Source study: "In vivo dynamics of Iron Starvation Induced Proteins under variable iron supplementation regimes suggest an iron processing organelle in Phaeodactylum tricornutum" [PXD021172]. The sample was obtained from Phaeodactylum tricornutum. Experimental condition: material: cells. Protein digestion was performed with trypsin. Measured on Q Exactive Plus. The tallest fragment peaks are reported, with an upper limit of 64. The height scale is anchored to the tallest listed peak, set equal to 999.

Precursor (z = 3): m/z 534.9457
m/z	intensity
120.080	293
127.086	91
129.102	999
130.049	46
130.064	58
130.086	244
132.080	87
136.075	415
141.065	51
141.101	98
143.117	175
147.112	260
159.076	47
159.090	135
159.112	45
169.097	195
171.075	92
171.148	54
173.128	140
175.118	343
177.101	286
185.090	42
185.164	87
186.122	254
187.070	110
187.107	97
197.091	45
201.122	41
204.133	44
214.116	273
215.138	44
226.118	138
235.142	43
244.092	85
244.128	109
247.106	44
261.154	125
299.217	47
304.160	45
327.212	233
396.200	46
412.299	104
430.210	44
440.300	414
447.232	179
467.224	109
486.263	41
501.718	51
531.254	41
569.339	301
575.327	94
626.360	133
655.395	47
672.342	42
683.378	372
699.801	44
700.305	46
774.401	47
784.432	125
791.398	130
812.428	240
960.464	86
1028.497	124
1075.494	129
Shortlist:
  [+57.0215]-RLLEGGETDKWNK (0.70)
  none of these (0.30)
Ions assigned:
- 129.10: y1-H2O
- 130.09: y1-NH3
- 147.11: y1
- 159.09: imm(W)
- 244.09: int. EGG
- 244.13: y2-NH3
- 261.15: y2
- 299.22: a2
- 327.21: b2
- 396.20: y6^2+
- 412.30: a3
- 430.21: y3-NH3
- 440.30: b3
- 447.23: y3
- 531.25: int. TDKW
- 569.34: b4
- 575.33: y4
- 626.36: b5
- 672.34: y5-H2O
- 683.38: b6
- 784.43: a7
- 791.40: y6
- 812.43: b7
- 1028.50: b9